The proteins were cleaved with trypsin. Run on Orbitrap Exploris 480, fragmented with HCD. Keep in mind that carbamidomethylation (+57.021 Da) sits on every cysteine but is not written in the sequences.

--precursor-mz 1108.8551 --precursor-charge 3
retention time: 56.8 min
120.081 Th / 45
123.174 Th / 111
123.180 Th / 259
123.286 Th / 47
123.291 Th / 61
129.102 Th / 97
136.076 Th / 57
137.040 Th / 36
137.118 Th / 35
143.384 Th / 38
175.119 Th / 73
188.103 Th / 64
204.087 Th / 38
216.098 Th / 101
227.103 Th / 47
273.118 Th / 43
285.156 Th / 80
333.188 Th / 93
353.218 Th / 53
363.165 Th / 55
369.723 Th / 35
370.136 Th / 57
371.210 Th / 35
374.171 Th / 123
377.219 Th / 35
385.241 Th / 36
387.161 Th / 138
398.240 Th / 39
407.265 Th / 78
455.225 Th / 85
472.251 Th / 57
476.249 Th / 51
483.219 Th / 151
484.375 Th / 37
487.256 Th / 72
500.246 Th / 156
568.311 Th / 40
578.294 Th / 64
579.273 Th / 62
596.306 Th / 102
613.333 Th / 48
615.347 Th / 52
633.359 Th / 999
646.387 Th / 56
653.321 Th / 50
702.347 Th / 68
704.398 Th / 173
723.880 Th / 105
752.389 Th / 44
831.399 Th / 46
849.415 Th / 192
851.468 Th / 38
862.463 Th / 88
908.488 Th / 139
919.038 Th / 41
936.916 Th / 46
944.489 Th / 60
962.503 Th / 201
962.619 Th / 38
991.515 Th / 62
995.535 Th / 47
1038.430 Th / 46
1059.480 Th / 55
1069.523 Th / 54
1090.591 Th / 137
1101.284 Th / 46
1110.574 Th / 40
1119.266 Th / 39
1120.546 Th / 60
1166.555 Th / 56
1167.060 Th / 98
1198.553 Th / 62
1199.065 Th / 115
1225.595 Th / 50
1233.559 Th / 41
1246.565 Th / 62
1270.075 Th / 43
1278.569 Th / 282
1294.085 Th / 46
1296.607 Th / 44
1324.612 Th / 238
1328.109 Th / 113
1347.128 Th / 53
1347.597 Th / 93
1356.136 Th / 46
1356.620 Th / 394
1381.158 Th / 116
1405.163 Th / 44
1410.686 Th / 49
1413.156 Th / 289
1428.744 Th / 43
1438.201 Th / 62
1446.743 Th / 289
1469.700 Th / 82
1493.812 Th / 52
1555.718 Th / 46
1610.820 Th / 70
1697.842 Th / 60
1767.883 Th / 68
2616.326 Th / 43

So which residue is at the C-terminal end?
R, arginine.

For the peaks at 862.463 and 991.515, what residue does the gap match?
The match is glutamate (E): gap 129.052, residue mass 129.043.

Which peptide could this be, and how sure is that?
1) NTGNLLGVCGM[Oxidation]NYFASYPTKEESETLVSAR, 0.99

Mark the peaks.
120.081 = F immonium | 136.076 = Y immonium | 175.119 = y1 | 188.103 = a2 | 216.098 = b2 | 273.118 = b3 | 285.156 = internal-GNL | 333.188 = y3 | 370.136 = b4-NH3 | 387.161 = b4 | 398.240 = internal-GNLL | 472.251 = a5 | 483.219 = b5-NH3 | 487.256 = y9-H2O²⁺ | 500.246 = b5 | 596.306 = b6-NH3 | 613.333 = b6 | 646.387 = y6 | 653.321 = b7-NH3 | 723.880 = y13²⁺ | 752.389 = b8-NH3 | 862.463 = y8 | 991.515 = y9 | 1120.546 = y10 | 1166.555 = y21-CH4SO²⁺ | 1167.060 = y21-CH4SO²⁺ 13C | 1198.553 = y21²⁺ | 1199.065 = y21²⁺ 13C | 1246.565 = y22-CH4SO²⁺ | 1270.075 = y22-NH3²⁺ | 1278.569 = y22²⁺ | 1324.612 = y24-CH4SO²⁺ | 1328.109 = y23²⁺ | 1347.597 = y24-H2O²⁺ | 1356.620 = y24²⁺ | 1381.158 = y25-CH4SO²⁺ | 1413.156 = y25²⁺ | 1428.744 = y13-H2O | 1446.743 = y13 | 1469.700 = y26²⁺ | 1767.883 = y16